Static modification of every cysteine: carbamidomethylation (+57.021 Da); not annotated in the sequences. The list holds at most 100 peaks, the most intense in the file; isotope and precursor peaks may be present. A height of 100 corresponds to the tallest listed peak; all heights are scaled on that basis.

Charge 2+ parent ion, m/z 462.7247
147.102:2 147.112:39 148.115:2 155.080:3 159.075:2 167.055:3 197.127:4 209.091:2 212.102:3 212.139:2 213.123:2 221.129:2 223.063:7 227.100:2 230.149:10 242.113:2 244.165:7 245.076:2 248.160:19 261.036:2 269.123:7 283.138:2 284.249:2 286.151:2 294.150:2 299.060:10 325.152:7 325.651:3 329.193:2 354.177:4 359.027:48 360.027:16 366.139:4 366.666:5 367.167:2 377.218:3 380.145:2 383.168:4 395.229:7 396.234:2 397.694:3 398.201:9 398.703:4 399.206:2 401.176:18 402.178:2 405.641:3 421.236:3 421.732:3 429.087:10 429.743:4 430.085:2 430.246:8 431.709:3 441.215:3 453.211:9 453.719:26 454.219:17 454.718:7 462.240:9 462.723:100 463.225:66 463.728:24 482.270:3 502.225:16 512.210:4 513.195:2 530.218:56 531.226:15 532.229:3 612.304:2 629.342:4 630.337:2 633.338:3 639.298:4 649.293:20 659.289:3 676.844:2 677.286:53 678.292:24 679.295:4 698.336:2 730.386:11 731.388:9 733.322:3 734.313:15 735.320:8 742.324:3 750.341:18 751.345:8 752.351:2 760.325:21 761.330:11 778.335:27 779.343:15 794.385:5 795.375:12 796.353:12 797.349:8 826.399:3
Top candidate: ERDEFTK
Match confidence: firm
Precursor error: -0.0 ppm
Intensity explained: 67%
Taxon: Bdellovibrio bacteriovorus
Residues whose order the peaks leave open: none
Peak labels: y1 (147.11), y1 13C (148.12), y2-H2O (230.15), internal DE (245.08), y2 (248.16), b2-NH3 (269.12), b2 (286.15), y3-H2O (377.22), b3-H2O (383.17), y3 (395.23), y3 13C (396.23), y6++ (398.20), y6++ 13C (398.70), y6++ 13C2 (399.21), b3 (401.18), b3 13C (402.18), p-H2O++ (453.72), p-H2O++ 13C (454.22), p-H2O++ 13C2 (454.72), p++ (462.72), p++ 13C (463.23), p++ 13C2 (463.73), a4 (502.23), b4-H2O (512.21), b4-NH3 (513.20), b4 (530.22), b4 13C (531.23), b4 13C2 (532.23), y5 (639.30), a5 (649.29), b5 (677.29), b5 13C (678.29), b5 13C2 (679.30), a6 (750.34), a6 13C (751.35), a6 13C2 (752.35), b6-H2O (760.33), b6-H2O 13C (761.33), b6 (778.34), b6 13C (779.34)
Likely interfering peptide: KPNAAFM[Oxidation]K/2 at m/z 461.75, with y3 (441.22), b5 (482.27), b6 (629.34), y7 (794.39)

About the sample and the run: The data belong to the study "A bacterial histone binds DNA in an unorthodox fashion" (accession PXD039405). Recorded for this sample: organism: Bdellovibrio bacteriovorus; material: cells; extract: whole cell extract; method: Q Exactive, HCD, 120 min gradient. Proteolysis: trypsin. Note that fragmentation was by HCD.